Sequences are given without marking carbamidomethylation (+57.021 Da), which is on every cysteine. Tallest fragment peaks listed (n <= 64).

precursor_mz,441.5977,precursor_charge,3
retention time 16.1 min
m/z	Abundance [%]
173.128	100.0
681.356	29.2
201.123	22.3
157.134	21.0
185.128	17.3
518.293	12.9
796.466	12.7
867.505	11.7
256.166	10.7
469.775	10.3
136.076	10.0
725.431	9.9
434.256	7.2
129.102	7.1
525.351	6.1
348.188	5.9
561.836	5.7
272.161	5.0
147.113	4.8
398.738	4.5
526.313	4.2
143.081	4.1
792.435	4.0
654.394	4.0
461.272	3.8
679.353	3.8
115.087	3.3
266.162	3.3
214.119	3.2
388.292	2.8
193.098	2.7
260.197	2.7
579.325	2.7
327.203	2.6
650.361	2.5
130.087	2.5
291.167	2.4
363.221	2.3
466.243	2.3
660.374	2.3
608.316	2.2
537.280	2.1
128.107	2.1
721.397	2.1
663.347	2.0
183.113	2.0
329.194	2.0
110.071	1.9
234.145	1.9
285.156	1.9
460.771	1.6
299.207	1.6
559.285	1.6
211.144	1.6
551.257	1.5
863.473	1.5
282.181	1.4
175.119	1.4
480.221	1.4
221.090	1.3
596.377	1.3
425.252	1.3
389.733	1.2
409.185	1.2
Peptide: SLALAAAAEHKLK, probability 99%
Formula: C59H103N17O17 | Monoisotopic mass: 1321.7718 Da | Error: -0.4 ppm | Share of listed intensity explained: 73% | Bonds covered: 11 of 12 | From protein: Sperm equatorial segment protein 1 (SPESP1, Q6UW49) | Position in protein: 264-276 | Organism: Homo sapiens | Observed mass: 1321.771 Da
Marked peaks: y1 147.113, y2 260.197, y3 388.292, y4 525.351, y5 654.394, y6 725.431, y6++ 363.221, y7 796.466, y7++ 398.738, y8 867.505, y8++ 434.256, y9++ 469.775, y10++ 526.313, y11++ 561.836, b2 201.123, b3 272.161, y1-H2O 129.102, y1-NH3 130.087, y7-H2O++ 389.733, y8-H2O++ 425.252, y9-H2O++ 460.771, b2-H2O 183.113, a2 173.128, internal AA-CO 115.087, internal AA 143.081, internal LA-CO 157.134, internal LA 185.128, internal AAA 214.119, internal ALA 256.166, internal HK 266.162, internal AAAA 285.156, internal ALAA 327.203, internal AAEH 409.185, internal AEHK 466.243, imm. H 110.071

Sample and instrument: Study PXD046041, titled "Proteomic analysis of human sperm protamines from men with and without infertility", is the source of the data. Sample source (organism): Homo sapiens. Sample details: material: sperm; extract: acid-extracted protamines, gel bands of protamine 1 and 2. Cleavage enzyme: trypsin. The mass spectrometer used for acquisition was Orbitrap Fusion Lumos.